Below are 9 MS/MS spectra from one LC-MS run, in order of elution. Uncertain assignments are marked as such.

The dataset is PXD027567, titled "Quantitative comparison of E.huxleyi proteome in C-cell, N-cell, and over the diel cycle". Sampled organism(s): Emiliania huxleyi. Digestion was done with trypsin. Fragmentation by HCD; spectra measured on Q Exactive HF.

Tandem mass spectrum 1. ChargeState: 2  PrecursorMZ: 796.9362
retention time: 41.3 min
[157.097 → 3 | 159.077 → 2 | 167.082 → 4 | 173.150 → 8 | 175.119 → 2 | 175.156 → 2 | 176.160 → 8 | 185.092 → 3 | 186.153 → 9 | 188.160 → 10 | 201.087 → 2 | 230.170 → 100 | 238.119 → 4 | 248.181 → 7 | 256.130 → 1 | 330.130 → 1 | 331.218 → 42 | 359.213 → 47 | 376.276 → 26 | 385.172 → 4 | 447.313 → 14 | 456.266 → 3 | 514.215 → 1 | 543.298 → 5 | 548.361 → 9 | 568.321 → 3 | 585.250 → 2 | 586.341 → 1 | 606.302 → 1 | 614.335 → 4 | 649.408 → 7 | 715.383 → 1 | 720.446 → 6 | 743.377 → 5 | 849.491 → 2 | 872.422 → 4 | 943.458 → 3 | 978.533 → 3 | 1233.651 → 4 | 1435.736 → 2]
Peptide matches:
* [TMT6plex]-EPSAEEATTAK[TMT6plex] selected as M+1 99%
Share of listed intensity explained: 86%
Fragment annotation:
376.28,y1
447.31,y2
548.36,y3
649.41,y4
720.45,y5
849.49,y6
978.53,y7
1233.65,y10
359.21,b1
456.27,b2
543.30,b3
614.34,b4
743.38,b5
872.42,b6
943.46,b7
331.22,a1
586.34,a4
715.38,a5
157.10,internal-PS-CO
159.08,internal-SA
167.08,internal-PS-H2O
185.09,internal-PS
201.09,internal-AE
238.12,internal-PSA-H2O
256.13,internal-PSA
330.13,internal-AEE
385.17,internal-PSAE
514.22,internal-PSAEE
585.25,internal-PSAEEA
230.17,tag ion

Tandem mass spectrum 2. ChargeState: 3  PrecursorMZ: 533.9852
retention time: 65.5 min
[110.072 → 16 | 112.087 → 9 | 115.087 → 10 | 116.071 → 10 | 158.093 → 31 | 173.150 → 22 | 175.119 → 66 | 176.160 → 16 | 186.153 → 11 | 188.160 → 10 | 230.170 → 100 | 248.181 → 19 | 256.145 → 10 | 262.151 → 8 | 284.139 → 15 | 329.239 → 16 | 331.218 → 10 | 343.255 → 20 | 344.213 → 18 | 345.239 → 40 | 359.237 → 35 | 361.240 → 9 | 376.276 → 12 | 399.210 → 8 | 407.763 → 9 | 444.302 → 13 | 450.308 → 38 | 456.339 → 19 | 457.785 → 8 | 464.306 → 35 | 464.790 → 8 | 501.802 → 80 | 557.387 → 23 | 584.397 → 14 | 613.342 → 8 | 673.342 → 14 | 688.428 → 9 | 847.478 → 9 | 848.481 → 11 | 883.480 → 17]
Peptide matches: none found

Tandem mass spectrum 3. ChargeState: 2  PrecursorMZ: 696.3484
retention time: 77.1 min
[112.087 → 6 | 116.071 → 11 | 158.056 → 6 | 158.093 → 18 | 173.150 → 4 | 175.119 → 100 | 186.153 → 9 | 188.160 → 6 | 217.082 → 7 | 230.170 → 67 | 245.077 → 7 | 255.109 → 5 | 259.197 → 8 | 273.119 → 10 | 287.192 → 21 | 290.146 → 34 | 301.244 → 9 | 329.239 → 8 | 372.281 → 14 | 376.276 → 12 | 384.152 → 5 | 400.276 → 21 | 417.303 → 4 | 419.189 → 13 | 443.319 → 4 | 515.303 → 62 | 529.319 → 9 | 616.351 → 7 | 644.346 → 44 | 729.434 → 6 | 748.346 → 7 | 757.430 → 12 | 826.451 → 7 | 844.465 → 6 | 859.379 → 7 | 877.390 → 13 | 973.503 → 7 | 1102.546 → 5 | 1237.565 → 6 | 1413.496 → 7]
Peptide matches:
* [TMT6plex]-GLDELSEEDR 99%
Mass error: +3.1 ppm
Share of listed intensity explained: 83%
Protein's organism: Emiliania huxleyi
Fragment annotation:
175.12,y1
290.15,y2
419.19,y3
748.35,y6
877.39,y7
287.19,b1
400.28,b2
515.30,b3
644.35,b4
757.43,b5
844.47,b6
973.50,b7
1102.55,b8
158.09,y1-NH3
273.12,y2-NH3
859.38,y7-H2O
826.45,b6-H2O
259.20,a1
372.28,a2
616.35,a4
729.43,a5
217.08,internal-SE
245.08,internal-DE
112.09,R-NH3 immonium
230.17,tag ion

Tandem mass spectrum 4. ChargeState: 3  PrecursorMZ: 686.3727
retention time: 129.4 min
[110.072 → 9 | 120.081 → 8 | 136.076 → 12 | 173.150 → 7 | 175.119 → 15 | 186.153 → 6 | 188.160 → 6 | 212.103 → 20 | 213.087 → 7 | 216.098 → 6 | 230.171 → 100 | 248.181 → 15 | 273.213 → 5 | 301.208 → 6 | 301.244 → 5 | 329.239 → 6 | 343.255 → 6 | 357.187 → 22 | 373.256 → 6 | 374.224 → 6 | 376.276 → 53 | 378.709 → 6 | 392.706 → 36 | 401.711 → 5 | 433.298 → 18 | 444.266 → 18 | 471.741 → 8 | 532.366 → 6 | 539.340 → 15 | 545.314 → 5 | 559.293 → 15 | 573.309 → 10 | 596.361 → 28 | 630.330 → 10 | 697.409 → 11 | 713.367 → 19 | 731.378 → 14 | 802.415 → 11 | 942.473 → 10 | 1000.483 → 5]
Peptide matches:
* [TMT6plex]-VDDATAASAISQTGYK[TMT6plex] selected as M+1 99%
Share of listed intensity explained: 57%
Fragment annotation:
376.28,y1
539.34,y2
596.36,y3
697.41,y4
329.24,b1
444.27,b2
559.29,b3
630.33,b4
731.38,b5
802.42,b6
713.37,b5-H2O
942.47,b8-H2O
301.24,a1
136.08,Y immonium
230.17,tag ion

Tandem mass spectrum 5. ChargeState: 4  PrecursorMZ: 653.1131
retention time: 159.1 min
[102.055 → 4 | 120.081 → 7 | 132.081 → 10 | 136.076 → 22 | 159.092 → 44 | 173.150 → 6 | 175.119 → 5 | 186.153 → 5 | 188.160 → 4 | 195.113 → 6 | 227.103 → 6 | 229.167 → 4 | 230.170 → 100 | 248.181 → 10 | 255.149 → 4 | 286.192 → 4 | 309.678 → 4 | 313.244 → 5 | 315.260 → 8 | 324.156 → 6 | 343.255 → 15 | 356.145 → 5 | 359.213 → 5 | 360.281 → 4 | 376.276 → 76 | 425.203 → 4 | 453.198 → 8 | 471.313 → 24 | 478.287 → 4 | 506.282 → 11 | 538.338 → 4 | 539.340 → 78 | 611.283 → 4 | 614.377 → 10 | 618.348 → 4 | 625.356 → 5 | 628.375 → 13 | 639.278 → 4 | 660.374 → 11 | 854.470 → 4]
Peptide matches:
* [TMT6plex]-LQM[Oxidation]QSEK[TMT6plex]PPEQ[Deamidated]WLYK[TMT6plex] 70%
Fragment annotation:
376.28,y1
539.34,y2
343.26,b1
471.31,b2
618.35,b3
660.37,b7²⁺
315.26,a1
195.11,internal-PP
227.10,internal-PE
324.16,internal-PPE
356.15,internal-PEQ[Deamidated]
453.20,internal-PPEQ[Deamidated]
639.28,internal-PPEQ[Deamidated]W
102.06,E immonium
136.08,Y immonium
159.09,W immonium
230.17,tag ion

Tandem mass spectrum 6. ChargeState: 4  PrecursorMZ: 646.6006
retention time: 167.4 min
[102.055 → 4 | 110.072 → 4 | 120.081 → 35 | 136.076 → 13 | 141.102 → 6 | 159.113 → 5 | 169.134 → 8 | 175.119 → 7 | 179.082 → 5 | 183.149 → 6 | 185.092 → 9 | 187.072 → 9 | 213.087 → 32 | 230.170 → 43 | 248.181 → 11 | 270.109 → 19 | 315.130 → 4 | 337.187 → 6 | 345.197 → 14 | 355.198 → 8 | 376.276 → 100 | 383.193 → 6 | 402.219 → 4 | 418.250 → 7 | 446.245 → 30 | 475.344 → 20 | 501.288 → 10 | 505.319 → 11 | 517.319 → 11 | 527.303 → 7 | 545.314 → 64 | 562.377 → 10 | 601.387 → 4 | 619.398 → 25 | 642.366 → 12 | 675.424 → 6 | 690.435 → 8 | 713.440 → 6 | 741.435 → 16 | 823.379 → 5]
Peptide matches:
* [TMT6plex]-DTVPVPDPDGLSGVQGEAGSVK[TMT6plex] selected as M+1 90%
Share of listed intensity explained: 76%
Fragment annotation:
376.28,y1
475.34,y2
562.38,y3
619.40,y4
690.44,y5
345.20,b1
446.25,b2
545.31,b3
642.37,b4
741.44,b5
601.39,y4-H2O
527.30,b3-H2O
418.25,a2
517.32,a3
713.44,a5
185.09,internal-PD-CO
187.07,internal-GE
213.09,internal-PD
270.11,internal-PDG
315.13,internal-QGE
383.19,internal-PDGL
102.06,E immonium
230.17,tag ion

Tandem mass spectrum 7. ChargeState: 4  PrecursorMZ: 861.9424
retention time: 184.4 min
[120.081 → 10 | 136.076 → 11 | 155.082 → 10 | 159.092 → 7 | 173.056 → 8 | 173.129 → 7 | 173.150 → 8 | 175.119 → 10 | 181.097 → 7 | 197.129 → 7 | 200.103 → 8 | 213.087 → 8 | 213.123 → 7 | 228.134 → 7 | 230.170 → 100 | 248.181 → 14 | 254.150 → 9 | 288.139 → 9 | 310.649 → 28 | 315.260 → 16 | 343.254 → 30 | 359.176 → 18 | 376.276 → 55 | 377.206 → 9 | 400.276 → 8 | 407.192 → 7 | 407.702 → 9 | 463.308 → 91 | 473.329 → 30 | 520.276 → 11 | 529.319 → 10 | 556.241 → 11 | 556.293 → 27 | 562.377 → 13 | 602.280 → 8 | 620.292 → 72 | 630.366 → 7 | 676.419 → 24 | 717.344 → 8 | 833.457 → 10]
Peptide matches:
* [TMT6plex]-M[Oxidation]ENPPPPPDYTVAQIQADAETGSINVSK[TMT6plex] selected as M+1 90%
Share of listed intensity explained: 57%
Fragment annotation:
376.28,y1
463.31,y2
562.38,y3
676.42,y4
377.21,b1
620.29,b3
717.34,b4
556.29,b3-CH4SO
602.28,b3-H2O
407.19,internal-PPPD
136.08,Y immonium
230.17,tag ion

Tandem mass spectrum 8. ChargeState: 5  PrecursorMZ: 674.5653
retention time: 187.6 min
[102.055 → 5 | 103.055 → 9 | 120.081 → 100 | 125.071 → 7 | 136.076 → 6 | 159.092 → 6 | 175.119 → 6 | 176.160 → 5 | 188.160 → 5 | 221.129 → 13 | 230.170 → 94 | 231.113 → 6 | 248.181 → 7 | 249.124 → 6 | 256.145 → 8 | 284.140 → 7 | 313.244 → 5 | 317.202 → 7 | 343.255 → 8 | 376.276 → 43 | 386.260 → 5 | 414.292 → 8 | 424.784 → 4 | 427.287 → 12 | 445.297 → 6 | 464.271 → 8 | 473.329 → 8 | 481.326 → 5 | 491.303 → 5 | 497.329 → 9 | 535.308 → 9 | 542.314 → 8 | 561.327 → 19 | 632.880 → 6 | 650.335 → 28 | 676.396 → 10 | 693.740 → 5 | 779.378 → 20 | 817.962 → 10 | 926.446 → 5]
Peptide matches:
* [TMT6plex]-SFADEFTFDSK[TMT6plex]PWSSSEIK[TMT6plex]DK[TMT6plex] selected as M+1 99%
Share of listed intensity explained: 79%
Protein's organism: Emiliania huxleyi
Fragment annotation:
376.28,y1
491.30,y2
424.78,y3²⁺
481.33,y4²⁺
632.88,y7²⁺
676.40,y8²⁺
817.96,y10²⁺
693.74,y12³⁺
317.20,b1
464.27,b2
535.31,b3
650.34,b4
779.38,b5
926.45,b6
221.13,internal-FT-CO
231.11,internal-FT-H2O
249.12,internal-FT
256.15,internal-PW-CO
284.14,internal-PW
427.29,internal-SK[TMT6plex]-H2O
445.30,internal-SK[TMT6plex]
102.06,E immonium
120.08,F immonium
159.09,W immonium
230.17,tag ion

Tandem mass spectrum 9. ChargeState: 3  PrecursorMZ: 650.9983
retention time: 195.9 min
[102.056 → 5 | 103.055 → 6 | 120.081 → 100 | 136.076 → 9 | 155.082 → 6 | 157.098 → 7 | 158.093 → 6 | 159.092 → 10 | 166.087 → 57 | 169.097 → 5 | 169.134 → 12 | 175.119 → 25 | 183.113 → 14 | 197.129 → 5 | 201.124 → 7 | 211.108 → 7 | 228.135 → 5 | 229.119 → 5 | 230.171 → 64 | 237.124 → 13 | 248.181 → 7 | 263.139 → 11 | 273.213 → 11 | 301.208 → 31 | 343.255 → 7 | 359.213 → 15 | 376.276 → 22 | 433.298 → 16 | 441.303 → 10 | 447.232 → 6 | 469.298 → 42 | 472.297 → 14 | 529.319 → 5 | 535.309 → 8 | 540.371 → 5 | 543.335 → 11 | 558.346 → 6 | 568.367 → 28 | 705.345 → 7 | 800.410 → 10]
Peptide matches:
* [TMT6plex]-APAVSDGNNFGVEVQAF 75%
Fragment annotation:
166.09,y1
237.12,y2
301.21,b1
469.30,b3
568.37,b4
273.21,a1
441.30,a3
540.37,a4
157.10,internal-GV
169.10,internal-PA
201.12,internal-VE-CO
211.11,internal-VE-H2O
228.14,internal-VQ
229.12,internal-VE
102.06,E immonium
120.08,F immonium
230.17,tag ion